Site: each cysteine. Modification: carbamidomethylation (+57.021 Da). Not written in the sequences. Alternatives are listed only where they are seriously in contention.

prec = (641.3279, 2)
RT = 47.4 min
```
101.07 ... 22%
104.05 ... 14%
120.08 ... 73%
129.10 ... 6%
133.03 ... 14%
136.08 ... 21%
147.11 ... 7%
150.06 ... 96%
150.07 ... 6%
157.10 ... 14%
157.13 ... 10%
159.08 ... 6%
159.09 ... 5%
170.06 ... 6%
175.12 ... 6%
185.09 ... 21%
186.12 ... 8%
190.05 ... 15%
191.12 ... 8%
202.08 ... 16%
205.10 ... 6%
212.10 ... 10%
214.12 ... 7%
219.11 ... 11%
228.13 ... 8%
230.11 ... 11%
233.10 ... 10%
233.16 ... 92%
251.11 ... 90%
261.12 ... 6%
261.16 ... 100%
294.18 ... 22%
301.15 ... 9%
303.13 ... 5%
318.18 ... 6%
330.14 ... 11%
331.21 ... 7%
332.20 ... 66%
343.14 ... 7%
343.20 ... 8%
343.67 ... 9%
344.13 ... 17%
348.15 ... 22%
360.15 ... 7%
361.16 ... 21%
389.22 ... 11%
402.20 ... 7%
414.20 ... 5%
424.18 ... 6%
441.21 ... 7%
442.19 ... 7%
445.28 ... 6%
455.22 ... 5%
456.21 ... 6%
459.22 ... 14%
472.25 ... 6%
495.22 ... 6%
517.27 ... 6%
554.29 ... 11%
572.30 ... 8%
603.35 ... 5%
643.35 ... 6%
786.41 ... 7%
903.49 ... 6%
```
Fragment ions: 150.06 = y1 +M | 251.11 = y2 +T | 261.16 = b2 +LF | 332.20 = b3 +A | 445.28 = b4 +L | 603.35 = b6 +GT | 903.49 = b9 +SNV | 233.10 = y2-18 | 361.16 = y3-18 | 786.41 = b8-18 | 233.16 = a2 | 159.08 = int GT | 186.12 = int NV-28 | 191.12 = int FA-28 | 202.08 = int SN | 212.10 = int QT-18 | 214.12 = int NV | 219.11 = int FA | 228.13 = int VQ | 230.11 = int QT | 301.15 = int SNV | 303.13 = int TSN | 343.20 = int ALGT | 360.15 = int GTSN | 389.22 = int FALG | 402.20 = int TSNV | 101.07 = imm. Q | 104.05 = imm. M | 120.08 = imm. F
Best hit: LFALGTSNVQTM (confidence 99%)
PTMs: none
Molecular formula: C56H92N14O18S
Precursor mass error: -1.7 ppm
Explained intensity: 68%
Backbone bonds with an ion: 7 of 11
Precursor neutral mass: 1280.641 Da
Peptide ends: one end was not made by the enzyme

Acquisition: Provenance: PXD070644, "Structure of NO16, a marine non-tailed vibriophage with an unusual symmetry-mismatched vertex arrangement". The study's record names Vibrio anguillarum and Elsinorevirus NO16. Conditions of this sample: strain: NO16; material: purified virions; extract: S-Trap trypsin digestion; genome: MH730557. Digestion: trypsin. Fragmentation by HCD; spectra measured on Orbitrap Exploris 240.